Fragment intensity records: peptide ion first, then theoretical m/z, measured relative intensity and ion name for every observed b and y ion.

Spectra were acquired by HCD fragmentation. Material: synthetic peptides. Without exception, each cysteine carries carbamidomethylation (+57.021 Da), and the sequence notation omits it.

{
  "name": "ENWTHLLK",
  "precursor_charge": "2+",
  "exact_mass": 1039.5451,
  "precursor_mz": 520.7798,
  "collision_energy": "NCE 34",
  "mz_array": [147.113, 244.093, 260.197, 306.197, 373.281, 399.237, 430.172, 456.259, 510.340, 611.388, 668.279, 781.363, 797.467, 894.447, 911.510],
  "intensity_array": [1000, 338, 485, 19, 431, 122, 24, 117, 586, 972, 104, 133, 664, 85, 103],
  "label": ["y1", "b2", "y2", "y5^2+", "y3", "y6^2+", "b3", "y7^2+", "y4", "y5", "b5", "b6", "y6", "b7", "y7"]
}

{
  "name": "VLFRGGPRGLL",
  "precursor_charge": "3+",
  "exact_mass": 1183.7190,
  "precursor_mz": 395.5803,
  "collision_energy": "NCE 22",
  "mz_array": [132.102, 213.160, 413.256, 470.777, 486.791, 527.319, 543.333, 555.361, 669.404],
  "intensity_array": [27, 63, 12, 4, 1000, 107, 758, 5, 8],
  "label": ["y1", "b2", "y8^2+", "b9^2+", "y9^2+", "b10^2+", "y10^2+", "y5", "y7"]
}

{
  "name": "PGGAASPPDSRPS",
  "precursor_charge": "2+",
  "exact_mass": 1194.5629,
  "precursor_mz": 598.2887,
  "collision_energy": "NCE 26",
  "mz_array": [155.081, 203.103, 212.103, 283.140, 354.177, 359.204, 378.188, 421.704, 441.209, 446.236, 457.222, 497.241, 521.252, 538.262, 545.767, 549.762, 561.263, 635.315, 658.315, 750.342, 755.368, 837.374, 842.400, 913.437, 984.474, 993.475, 1041.496, 1098.517],
  "intensity_array": [57, 30, 85, 269, 372, 8, 75, 11, 569, 257, 5, 40, 12, 40, 18, 24, 19, 4, 93, 118, 1000, 5, 406, 183, 31, 18, 52, 70],
  "label": ["b2", "y2", "b3", "b4", "b5", "y3", "y7^2+", "y8^2+", "b6", "y4", "y9^2+", "b11^2+", "y11^2+", "b7", "b12^2+", "y12^2+", "y5", "b8", "y6", "b9", "y7", "b10", "y8", "y9", "y10", "b11", "y11", "y12"]
}

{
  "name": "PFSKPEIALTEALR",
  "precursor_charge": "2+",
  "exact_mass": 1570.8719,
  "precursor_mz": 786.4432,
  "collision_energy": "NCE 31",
  "mz_array": [175.119, 245.128, 288.203, 332.160, 359.240, 460.255, 488.283, 556.819, 557.308, 589.330, 620.867, 664.383, 686.351, 702.414, 737.917, 773.452, 799.435, 870.472, 886.536, 983.556, 1015.578, 1112.631, 1240.726, 1327.758, 1474.826],
  "intensity_array": [41, 133, 6, 165, 22, 94, 5, 56, 27, 25, 61, 35, 6, 36, 21, 90, 15, 10, 64, 5, 51, 1000, 26, 68, 5],
  "label": ["y1", "b2", "y2", "b3", "y3", "b4", "y4", "y10^2+", "b5", "y5", "y11^2+", "y12^2+", "b6", "y6", "y13^2+", "y7", "b7", "b8", "y8", "b9", "y9", "y10", "y11", "y12", "y13"]
}

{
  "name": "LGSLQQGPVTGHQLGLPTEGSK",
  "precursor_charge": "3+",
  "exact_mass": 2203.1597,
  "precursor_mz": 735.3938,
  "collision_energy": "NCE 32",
  "mz_array": [147.113, 171.113, 234.145, 258.145, 291.166, 309.658, 371.229, 420.209, 499.287, 521.257, 583.812, 588.312, 612.323, 618.309, 627.346, 652.341, 662.846, 684.367, 712.381, 731.393, 760.907, 781.420, 788.415, 789.418, 853.447, 901.499, 917.476, 974.018, 1017.534, 1029.534, 1029.557, 1038.558, 1046.045, 1166.616, 1223.638, 1324.686, 1577.828],
  "intensity_array": [81, 258, 82, 499, 255, 18, 78, 75, 93, 71, 91, 19, 106, 843, 47, 24, 189, 18, 35, 83, 303, 43, 427, 1000, 169, 306, 126, 40, 45, 142, 142, 26, 58, 53, 109, 84, 32],
  "label": ["y1", "b2", "y2", "b3", "y3", "y6^2+", "b4", "y4", "b5", "y5", "y11^2+", "b12^2+", "y12^2+", "y6", "b6", "b13^2+", "y13^2+", "b7", "y14^2+", "y7", "y15^2+", "b8", "y8", "y16^2+", "y17^2+", "y9", "y18^2+", "y19^2+", "y20^2+", "b21^2+", "y10", "b11", "y21^2+", "y11", "y12", "y13", "y16"]
}

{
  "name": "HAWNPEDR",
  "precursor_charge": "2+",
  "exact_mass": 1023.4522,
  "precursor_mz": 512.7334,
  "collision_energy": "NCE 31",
  "mz_array": [175.119, 209.103, 290.146, 395.183, 509.226, 516.241, 630.284, 735.321, 816.363, 850.348, 887.401],
  "intensity_array": [206, 762, 143, 79, 90, 197, 221, 49, 1000, 34, 559],
  "label": ["y1", "b2", "y2", "b3", "b4", "y4", "y5", "b6", "y6", "b7", "y7"]
}

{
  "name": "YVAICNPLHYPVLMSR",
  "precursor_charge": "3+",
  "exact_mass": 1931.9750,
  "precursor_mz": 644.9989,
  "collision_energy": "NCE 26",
  "mz_array": [175.119, 263.139, 334.176, 606.832, 663.853, 702.397, 743.868, 800.410, 835.929, 836.423, 865.460, 885.463, 1002.519, 1212.656],
  "intensity_array": [54, 172, 72, 50, 19, 76, 230, 129, 945, 1000, 38, 30, 29, 32],
  "label": ["y1", "b2", "b3", "y10^2+", "y11^2+", "y6", "y12^2+", "y13^2+", "y14^2+", "b14^2+", "y7", "y15^2+", "y8", "y10"]
}

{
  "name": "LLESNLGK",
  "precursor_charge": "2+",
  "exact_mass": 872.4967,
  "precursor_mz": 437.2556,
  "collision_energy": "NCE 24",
  "mz_array": [147.113, 204.134, 227.175, 317.218, 380.714, 431.261, 518.293, 647.336, 670.377, 760.420],
  "intensity_array": [199, 31, 314, 28, 70, 21, 168, 1000, 285, 316],
  "label": ["y1", "y2", "b2", "y3", "y7^2+", "y4", "y5", "y6", "b6", "y7"]
}

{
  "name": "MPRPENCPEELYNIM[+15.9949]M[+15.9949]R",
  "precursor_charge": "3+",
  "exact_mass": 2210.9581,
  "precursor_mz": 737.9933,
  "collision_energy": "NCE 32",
  "mz_array": [175.119, 322.154, 363.174, 385.202, 430.194, 443.189, 469.190, 491.715, 556.237, 582.274, 611.297, 620.758, 664.305, 677.300, 696.317, 725.340, 859.380, 885.371, 972.464, 1101.507, 1111.466, 1240.509, 1327.602, 1353.593],
  "intensity_array": [142, 67, 61, 281, 115, 268, 289, 48, 423, 275, 265, 512, 135, 141, 675, 624, 837, 1000, 346, 174, 259, 583, 62, 144],
  "label": ["y1", "y2", "b6^2+", "b3", "y6^2+", "b7^2+", "y3", "b8^2+", "b9^2+", "y4", "b5", "b10^2+", "y10^2+", "b11^2+", "y5", "b6", "y6", "b7", "y7", "y8", "b9", "b10", "y10", "b11"]
}

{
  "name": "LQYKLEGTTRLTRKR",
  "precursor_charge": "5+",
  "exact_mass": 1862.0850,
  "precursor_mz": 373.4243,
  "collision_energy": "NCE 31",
  "mz_array": [175.119, 242.150, 277.187, 280.685, 303.214, 310.870, 337.227, 344.553, 363.560, 406.574, 416.732, 444.269, 467.256, 486.967, 520.967, 541.321, 544.836, 609.357, 665.899],
  "intensity_array": [277, 74, 7, 10, 37, 9, 30, 10, 402, 493, 5, 1000, 39, 272, 19, 18, 226, 237, 137],
  "label": ["y1", "b2", "y6^3+", "y4^2+", "y2", "y7^3+", "y5^2+", "y8^3+", "y9^3+", "y10^3+", "b7^2+", "y11^3+", "b8^2+", "y12^3+", "b13^3+", "y13^3+", "y9^2+", "y10^2+", "y11^2+"]
}

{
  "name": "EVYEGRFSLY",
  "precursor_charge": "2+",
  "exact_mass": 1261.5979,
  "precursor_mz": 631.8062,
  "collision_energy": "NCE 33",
  "mz_array": [182.081, 229.118, 295.165, 392.182, 685.367, 734.347, 742.388, 871.431, 881.415, 968.447, 1034.494, 1081.531, 1133.563],
  "intensity_array": [353, 187, 85, 24, 22, 24, 602, 538, 19, 113, 1000, 65, 17],
  "label": ["y1", "b2", "y2", "b3", "y5", "b6", "y6", "y7", "b7", "b8", "y8", "b9", "y9"]
}

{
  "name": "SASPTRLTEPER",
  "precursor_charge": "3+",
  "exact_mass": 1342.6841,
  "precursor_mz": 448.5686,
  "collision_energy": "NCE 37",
  "mz_array": [159.076, 175.119, 201.111, 246.108, 304.162, 401.214, 450.749, 501.272, 530.257, 549.799, 585.293, 593.315, 628.833, 631.305, 744.389],
  "intensity_array": [627, 774, 40, 96, 38, 717, 69, 309, 80, 915, 79, 1000, 160, 161, 197],
  "label": ["b2", "y1", "y3^2+", "b3", "y2", "y3", "y7^2+", "y8^2+", "y4", "y9^2+", "b11^2+", "y10^2+", "y11^2+", "y5", "y6"]
}